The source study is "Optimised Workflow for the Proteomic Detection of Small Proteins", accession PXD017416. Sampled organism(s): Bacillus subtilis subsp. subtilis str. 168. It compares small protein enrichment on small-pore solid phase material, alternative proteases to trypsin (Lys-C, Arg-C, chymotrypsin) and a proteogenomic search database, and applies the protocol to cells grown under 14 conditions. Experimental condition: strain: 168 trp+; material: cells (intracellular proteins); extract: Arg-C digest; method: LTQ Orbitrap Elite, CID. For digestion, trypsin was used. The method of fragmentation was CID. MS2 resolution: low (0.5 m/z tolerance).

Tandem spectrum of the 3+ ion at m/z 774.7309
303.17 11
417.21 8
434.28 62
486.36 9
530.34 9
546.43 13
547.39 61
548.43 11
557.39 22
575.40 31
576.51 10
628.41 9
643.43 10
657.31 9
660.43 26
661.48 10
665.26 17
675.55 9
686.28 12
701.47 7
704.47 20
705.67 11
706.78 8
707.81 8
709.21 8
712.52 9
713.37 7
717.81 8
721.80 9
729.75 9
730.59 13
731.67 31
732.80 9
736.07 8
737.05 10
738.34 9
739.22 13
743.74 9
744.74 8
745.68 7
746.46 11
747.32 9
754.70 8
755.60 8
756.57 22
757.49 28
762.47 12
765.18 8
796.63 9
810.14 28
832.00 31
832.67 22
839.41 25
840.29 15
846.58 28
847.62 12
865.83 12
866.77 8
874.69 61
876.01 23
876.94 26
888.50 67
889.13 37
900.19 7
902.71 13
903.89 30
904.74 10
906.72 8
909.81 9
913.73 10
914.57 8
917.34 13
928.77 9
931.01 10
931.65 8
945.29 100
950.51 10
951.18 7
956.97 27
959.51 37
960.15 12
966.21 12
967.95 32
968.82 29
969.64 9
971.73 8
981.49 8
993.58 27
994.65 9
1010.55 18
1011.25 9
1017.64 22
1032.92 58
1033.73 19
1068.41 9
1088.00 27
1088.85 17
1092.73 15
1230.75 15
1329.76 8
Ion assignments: y2 = 303.17, y3 = 434.28, y4 = 547.39, y5 = 660.43, y6 = 731.67, y7 = 846.58, y8 = 993.58, y9 = 1092.73, y14 2+ = 810.14, y15 2+ = 874.69, y16 2+ = 931.01, y17 2+ = 959.51, y18 2+ = 1032.92, b6 = 575.40, b12 = 1230.75, b13 = 1329.76, b14 2+ = 739.22, b15 2+ = 796.63, b16 2+ = 832.00, b17 2+ = 888.50, b18 2+ = 945.29, b19 2+ = 1010.55, y3-NH3 = 417.21, y4-NH3 = 530.34, y5-NH3 = 643.43, b6-H2O or b11-H2O 2+ = 557.39, b7 or y12 2+ = 704.47, y4 isotope = 548.43, b6 isotope = 576.51, y5 isotope = 661.48, y6 isotope = 732.80, y7 isotope = 847.62, y8 isotope = 994.65
Likeliest peptide: ASVFGIEPNESVVFDAILMQR, secure
Mods: none
Theoretical neutral mass: 2321.1726 Da
Backbone bonds with an ion: 13 of 20
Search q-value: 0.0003